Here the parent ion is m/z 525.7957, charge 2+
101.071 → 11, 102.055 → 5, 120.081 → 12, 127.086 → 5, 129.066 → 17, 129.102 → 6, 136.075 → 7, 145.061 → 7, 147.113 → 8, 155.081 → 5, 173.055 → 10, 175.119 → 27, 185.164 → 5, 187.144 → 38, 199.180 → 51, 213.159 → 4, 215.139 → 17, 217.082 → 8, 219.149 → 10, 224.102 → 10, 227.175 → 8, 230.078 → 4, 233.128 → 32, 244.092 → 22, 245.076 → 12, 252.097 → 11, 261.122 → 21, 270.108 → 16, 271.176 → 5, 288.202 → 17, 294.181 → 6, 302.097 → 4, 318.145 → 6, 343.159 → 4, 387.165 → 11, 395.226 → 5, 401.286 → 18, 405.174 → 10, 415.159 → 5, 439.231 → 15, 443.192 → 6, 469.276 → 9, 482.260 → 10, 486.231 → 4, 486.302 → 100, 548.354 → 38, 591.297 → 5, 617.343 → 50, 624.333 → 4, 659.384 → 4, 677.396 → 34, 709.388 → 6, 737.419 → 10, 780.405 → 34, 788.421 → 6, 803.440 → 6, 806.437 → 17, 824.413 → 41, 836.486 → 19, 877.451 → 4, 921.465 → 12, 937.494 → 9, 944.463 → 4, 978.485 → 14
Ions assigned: 147.113 y1 +K, 294.181 y2 +F, 395.226 y3 +T, 482.260 y4 +S, 709.388 y6 +NI, 824.413 y7 +D, 937.494 y8 +I, 227.175 b2 +LI, 129.102 y1-H2O, 199.180 a2, 120.081 immonium F
Peptide candidates:
* LIDNISTFK - confident
PTMs: none | Formula: C48H79N11O15 | Precursor mass error: +1.1 ppm | Measured neutral mass: 1049.577 Da
Probable co-eluting peptide: DGPYMPTLR [z=2] - 173.055 b2, 175.119 y1, 270.108 b3, 288.202 y2, 486.302 y4, 617.343 y5, 780.405 y6

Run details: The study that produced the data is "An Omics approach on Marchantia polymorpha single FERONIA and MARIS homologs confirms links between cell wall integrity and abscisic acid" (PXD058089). The sample material stems from Marchantia polymorpha. The proteins had been digested by trypsin. Instrument used: Q Exactive Plus. Fragmentation used: HCD.